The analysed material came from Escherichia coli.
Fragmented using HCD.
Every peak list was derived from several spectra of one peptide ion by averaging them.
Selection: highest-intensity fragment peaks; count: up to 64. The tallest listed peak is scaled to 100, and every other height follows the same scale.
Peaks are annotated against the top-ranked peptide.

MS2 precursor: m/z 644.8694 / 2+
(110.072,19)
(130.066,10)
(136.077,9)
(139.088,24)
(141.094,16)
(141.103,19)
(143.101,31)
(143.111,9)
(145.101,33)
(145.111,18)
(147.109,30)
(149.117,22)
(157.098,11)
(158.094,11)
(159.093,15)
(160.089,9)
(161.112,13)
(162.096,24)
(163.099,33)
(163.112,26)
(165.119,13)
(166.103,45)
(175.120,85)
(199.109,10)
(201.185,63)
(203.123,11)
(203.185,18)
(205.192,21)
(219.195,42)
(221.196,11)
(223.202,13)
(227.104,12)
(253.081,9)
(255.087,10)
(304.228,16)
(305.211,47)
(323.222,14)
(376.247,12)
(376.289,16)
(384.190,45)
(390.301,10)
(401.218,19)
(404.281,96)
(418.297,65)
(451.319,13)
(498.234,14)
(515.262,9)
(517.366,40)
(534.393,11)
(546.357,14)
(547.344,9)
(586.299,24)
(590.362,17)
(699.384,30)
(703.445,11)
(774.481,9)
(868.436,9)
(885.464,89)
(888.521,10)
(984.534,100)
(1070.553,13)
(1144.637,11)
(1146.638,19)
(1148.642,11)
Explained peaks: 158.094 y1-NH3, 159.093 imm(W), 175.120 y1, 305.211 intact tag, 376.289 a1, 384.190 y3-NH3, 401.218 y3, 404.281 b1, 498.234 y4-NH3, 515.262 y4, 586.299 y5, 590.362 b2, 699.384 y6, 703.445 b3, 774.481 b4, 868.436 y7-NH3, 885.464 y7, 888.521 b5
Call: (+304.21)-VWLANPER
ID confidence: 99%
Modifications: an iTRAQ 8-plex tag on the N-terminus; Elemental formula: C52[13C]7H93N16[15N]O15; Intensity explained: 36%; From protein: L-glyceraldehyde 3-phosphate reductase (gpr, Q46851); Taxon: Escherichia coli; Residues whose order the peaks leave open: P6-E7